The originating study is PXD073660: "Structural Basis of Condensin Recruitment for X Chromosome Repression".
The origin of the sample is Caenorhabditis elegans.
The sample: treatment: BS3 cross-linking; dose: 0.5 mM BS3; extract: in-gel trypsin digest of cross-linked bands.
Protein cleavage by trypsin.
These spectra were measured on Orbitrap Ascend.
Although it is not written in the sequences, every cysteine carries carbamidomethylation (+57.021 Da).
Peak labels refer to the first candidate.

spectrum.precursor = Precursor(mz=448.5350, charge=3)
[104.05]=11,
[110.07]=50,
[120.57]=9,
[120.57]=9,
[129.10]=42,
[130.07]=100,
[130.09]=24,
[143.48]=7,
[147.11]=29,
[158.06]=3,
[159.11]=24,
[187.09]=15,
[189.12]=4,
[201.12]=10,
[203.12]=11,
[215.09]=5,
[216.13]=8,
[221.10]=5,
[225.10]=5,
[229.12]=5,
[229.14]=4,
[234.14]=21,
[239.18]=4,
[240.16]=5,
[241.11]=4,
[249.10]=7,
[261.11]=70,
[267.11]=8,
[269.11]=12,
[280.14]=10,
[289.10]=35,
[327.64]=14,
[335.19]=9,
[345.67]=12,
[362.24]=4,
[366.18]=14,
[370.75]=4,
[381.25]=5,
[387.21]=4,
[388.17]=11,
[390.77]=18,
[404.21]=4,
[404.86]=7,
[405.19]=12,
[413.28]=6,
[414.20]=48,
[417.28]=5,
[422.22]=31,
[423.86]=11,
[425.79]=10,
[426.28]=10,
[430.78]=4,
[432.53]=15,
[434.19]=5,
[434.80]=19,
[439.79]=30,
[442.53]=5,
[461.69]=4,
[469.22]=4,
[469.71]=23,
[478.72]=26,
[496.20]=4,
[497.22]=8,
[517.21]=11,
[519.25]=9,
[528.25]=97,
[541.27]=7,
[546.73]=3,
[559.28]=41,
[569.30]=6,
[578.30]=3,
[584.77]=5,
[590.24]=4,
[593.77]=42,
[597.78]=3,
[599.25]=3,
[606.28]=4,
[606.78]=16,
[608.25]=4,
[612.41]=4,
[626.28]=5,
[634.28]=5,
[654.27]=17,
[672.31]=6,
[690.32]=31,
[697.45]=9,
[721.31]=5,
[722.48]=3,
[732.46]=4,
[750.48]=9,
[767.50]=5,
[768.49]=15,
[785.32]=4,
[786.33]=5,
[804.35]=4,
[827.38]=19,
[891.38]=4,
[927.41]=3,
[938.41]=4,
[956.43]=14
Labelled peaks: 147.11 y1, 234.14 y2, 335.19 y3, 422.22 y4, 559.28 y5, 280.14 y5(2+), 690.32 y6, 345.67 y6(2+), 827.38 y7, 414.20 y7(2+), 956.43 y8, 478.72 y8(2+), 528.25 y9(2+), 593.77 y10(2+), 158.06 b1, 289.10 b2, 388.17 b3, 517.21 b4, 654.27 b5, 327.64 b5(2+), 785.32 b6, 461.69 b7(2+), 599.25 b10(2+), 129.10 y1-H2O, 130.09 y1-NH3, 216.13 y2-H2O, 404.21 y4-H2O, 541.27 y5-H2O, 672.31 y6-H2O, 405.19 y7-H2O(2+), 938.41 y8-H2O, 469.71 y8-H2O(2+), 519.25 y9-H2O(2+), 584.77 y10-H2O(2+), 496.20 b8-H2O(2+), 546.73 b9-H2O(2+), 590.24 b10-H2O(2+), 130.07 a1, 261.11 a2, 626.28 a5, 442.53 p-H2O(3+), 201.12 int. VE-CO, 225.10 int. HS, 229.12 int. VE, 241.11 int. HM-CO, 249.10 int. EH-H2O, 267.11 int. EH, 269.11 int. HM, 366.18 int. VEH, 497.22 int. MVEH, 104.05 M immonium, 110.07 H immonium
Likeliest peptide: [Delta:H(2)C(2)]-MMVEHMHSTSK
Confidence: highly likely
Modified residues: an acetaldehyde adduct on the N-terminus; Precursor mass error: -0.0 ppm; Share of listed intensity explained: 73%; Bonds covered: 10 of 10; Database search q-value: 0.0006; Protein: Condensin complex subunit 1 (dpy-28, Q9U2M1); Precursor neutral mass: 1342.583 Da; Order not shown by the fragments: none